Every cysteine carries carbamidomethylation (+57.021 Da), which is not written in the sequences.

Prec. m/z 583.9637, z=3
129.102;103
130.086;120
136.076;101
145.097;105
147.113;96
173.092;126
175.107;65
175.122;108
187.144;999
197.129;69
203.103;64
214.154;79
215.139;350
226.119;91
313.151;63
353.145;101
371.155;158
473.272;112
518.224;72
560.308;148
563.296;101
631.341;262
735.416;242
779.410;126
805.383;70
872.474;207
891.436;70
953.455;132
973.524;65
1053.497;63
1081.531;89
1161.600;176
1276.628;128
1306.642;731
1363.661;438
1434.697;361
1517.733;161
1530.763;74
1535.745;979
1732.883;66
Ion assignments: [(145.097, "internal TA-CO"), (173.092, "internal TA"), (187.144, "a2"), (197.129, "b2-H2O"), (215.139, "b2"), (735.416, "y7"), (872.474, "y8"), (973.524, "y9"), (1161.600, "y11"), (1276.628, "y12"), (1363.661, "y13"), (1434.697, "y14"), (1517.733, "y15-H2O"), (1535.745, "y15")]
Top hit: TLTASDTSTHGGFSVLR (0.99)
Molecular formula: C74H120N22O27
Mass error: -0.0 ppm
Intensity explained: 57%
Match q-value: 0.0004

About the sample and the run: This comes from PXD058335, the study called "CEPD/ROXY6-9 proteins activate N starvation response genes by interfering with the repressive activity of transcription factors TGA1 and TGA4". The sample was taken from Arabidopsis thaliana. The sample: strain: Col-0; material: root; treatment: biotin 150 µM, 1 h; extract: streptavidin pull-down of biotinylated proteins. Protein digestion was performed with trypsin. Note that the instrument was Q Exactive HF. The peak lists were processed by MaxQuant, which moves fragments of known charge to their 1+ m/z.